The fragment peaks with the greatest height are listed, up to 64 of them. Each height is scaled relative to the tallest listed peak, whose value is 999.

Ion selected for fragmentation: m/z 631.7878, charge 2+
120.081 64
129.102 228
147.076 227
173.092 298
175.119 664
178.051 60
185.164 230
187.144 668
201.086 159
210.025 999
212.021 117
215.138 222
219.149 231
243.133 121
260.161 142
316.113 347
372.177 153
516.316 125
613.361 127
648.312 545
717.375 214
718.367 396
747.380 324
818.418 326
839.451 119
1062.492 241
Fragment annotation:
* 175.119 = y1 +R
* 648.312 = y5
* 747.380 = y6 +V
* 818.418 = y7 +A
* 1062.492 = y9 +DE
* 201.086 = b2 +AE
* 316.113 = b3 +D
* 173.092 = a2
Peptide call: AEDEAVAC[Carbamidomethyl]IER
Certainty: almost certain
Could also be: nothing close
Monoisotopic mass: 1261.5609 Da
Error: +0.1 ppm
Backbone bonds with an ion: 6 of 10
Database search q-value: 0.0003
Order not fixed by the main ion series: A1-E2, A7-E10

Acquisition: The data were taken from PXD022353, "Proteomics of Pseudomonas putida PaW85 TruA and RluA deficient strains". Sample from Pseudomonas putida KT2440. Conditions of this sample: strain: PaW85 (KT2440 isogenic); material: whole cells; genotype: rluA deletion; medium: M9 glucose + casamino acids; time: mid-log phase. The enzyme used for digestion was trypsin. The instrument in this experiment was LTQ Orbitrap XL.